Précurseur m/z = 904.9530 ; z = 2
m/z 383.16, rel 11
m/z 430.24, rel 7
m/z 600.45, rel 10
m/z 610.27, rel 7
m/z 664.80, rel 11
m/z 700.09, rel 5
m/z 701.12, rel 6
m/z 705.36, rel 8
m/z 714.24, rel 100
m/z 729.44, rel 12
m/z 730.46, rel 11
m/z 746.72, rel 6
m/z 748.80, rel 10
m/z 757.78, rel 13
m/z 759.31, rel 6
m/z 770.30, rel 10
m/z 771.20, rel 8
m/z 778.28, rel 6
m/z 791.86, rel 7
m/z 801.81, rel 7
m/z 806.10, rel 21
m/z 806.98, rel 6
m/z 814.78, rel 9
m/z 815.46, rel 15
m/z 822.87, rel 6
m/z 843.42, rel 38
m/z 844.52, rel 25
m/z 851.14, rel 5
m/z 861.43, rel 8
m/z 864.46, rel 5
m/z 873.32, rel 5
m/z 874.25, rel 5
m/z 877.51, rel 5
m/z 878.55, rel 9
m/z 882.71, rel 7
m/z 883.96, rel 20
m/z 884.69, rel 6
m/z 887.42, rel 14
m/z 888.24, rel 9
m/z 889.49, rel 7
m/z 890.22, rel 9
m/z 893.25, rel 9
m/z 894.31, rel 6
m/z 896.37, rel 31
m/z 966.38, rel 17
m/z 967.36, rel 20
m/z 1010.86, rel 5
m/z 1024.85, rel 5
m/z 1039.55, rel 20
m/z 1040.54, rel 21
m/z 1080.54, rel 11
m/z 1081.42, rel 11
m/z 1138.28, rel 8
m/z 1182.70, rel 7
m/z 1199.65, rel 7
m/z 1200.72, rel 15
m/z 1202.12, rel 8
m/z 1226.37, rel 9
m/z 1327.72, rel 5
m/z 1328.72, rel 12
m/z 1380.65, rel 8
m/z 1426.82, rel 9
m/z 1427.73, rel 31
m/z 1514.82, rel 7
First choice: (+229.16)-SLGIENPVC(+57.02)QVSNY
Confidence: 99%
Runners-up: none found
Mods: a TMT 6/10/11-plex tag on the N-terminus and carbamidomethylation on C9; Calculated monoisotopic mass: 1807.8977 Da; Intensity explained: 31%; Bond coverage: 8 of 13; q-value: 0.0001; From protein: Malonyl-CoA-acyl carrier protein transacylase (Mcat, D3ZPF2); Protein's organism: Rattus norvegicus; Precursor neutral mass: 1807.891 Da; Termini: one end was not made by the enzyme
Fragment matches:
y3+	383.16
b2+	430.24
b4+	600.45
y5+	610.27
b5+	729.44
y6+	770.30
a6+	815.46
b6+	843.42
b6+ isotope	844.52
parent-H2O++	896.37
y8+	966.38
b8+	1039.55
y9+	1080.54
b9-NH3+	1182.70
b9+	1199.65
b10+	1327.72
b11+	1426.82

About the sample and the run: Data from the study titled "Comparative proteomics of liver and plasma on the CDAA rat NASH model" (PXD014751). The sample material stems from Rattus norvegicus. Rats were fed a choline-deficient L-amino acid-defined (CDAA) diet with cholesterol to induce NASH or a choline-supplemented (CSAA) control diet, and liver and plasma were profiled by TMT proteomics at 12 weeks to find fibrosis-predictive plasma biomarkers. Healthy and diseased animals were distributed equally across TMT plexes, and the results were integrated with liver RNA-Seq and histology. The sample: strain: Han Wistar (RjHan:WI); time: 12 weeks on diet; diet: CDAA and CSAA animals mixed in one TMT plex. Digestion enzyme: trypsin. Instrument: Orbitrap Fusion Lumos, CID. Fragment masses are of low resolution, good to about 0.5 m/z.